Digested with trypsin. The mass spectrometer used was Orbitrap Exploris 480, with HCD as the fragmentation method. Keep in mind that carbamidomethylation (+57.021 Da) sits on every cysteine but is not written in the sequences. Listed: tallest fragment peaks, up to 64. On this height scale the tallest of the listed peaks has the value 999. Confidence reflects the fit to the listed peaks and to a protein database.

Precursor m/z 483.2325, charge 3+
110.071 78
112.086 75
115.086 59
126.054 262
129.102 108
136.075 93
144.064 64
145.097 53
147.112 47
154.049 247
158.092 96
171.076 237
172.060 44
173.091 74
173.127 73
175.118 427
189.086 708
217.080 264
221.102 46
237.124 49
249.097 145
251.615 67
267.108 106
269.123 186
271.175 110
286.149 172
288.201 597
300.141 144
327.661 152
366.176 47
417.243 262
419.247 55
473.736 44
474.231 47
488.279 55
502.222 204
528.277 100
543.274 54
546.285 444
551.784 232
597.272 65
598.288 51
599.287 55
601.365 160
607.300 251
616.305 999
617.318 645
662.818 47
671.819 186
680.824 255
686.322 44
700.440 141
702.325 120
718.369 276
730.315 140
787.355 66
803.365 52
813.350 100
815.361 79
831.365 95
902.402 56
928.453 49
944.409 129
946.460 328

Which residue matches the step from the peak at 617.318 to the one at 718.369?
The distance between the peaks is 101.051, which fits the residue mass of threonine (T), 101.048.

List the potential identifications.
#1 SEERPMTAEELR, probability 99%

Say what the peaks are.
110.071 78 unassigned
112.086 75 immonium R-17
115.086 59 unassigned
126.054 262 unassigned
129.102 108 unassigned
136.075 93 unassigned
144.064 64 unassigned
145.097 53 internal TA-28
147.112 47 unassigned
154.049 247 unassigned
158.092 96 y1-17
171.076 237 unassigned
172.060 44 unassigned
173.091 74 internal TA
173.127 73 unassigned
175.118 427 y1
189.086 708 a2
217.080 264 b2
221.102 46 unassigned
237.124 49 unassigned
249.097 145 unassigned
251.615 67 b4(2+)
267.108 106 unassigned
269.123 186 unassigned
271.175 110 y2-17
286.149 172 internal ER
288.201 597 y2
300.141 144 b5(2+)
327.661 152 unassigned
366.176 47 unassigned
417.243 262 y3
419.247 55 unassigned
473.736 44 y8(2+)
474.231 47 a4
488.279 55 unassigned
502.222 204 b4
528.277 100 y4-18
543.274 54 y9-17(2+)
546.285 444 y4
551.784 232 y9(2+)
597.272 65 unassigned
598.288 51 unassigned
599.287 55 unassigned
601.365 160 unassigned
607.300 251 y10-18(2+)
616.305 999 y10(2+)
617.318 645 y5
662.818 47 unassigned
671.819 186 y11-18(2+)
680.824 255 y11(2+)
686.322 44 unassigned
700.440 141 unassigned
702.325 120 unassigned
718.369 276 y6
730.315 140 b6
787.355 66 unassigned
803.365 52 a7
813.350 100 b7-18
815.361 79 unassigned
831.365 95 b7
902.402 56 b8
928.453 49 y8-18
944.409 129 unassigned
946.460 328 y8

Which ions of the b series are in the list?
b2, b4, b5, b6, b7 and b8.

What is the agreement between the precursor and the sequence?
Calculation gives m/z 483.2330, hence an error of -1.1 ppm.

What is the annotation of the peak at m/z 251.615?
m/z 251.615 is b4(2+): the first 4 residues (SEER), charge 2+.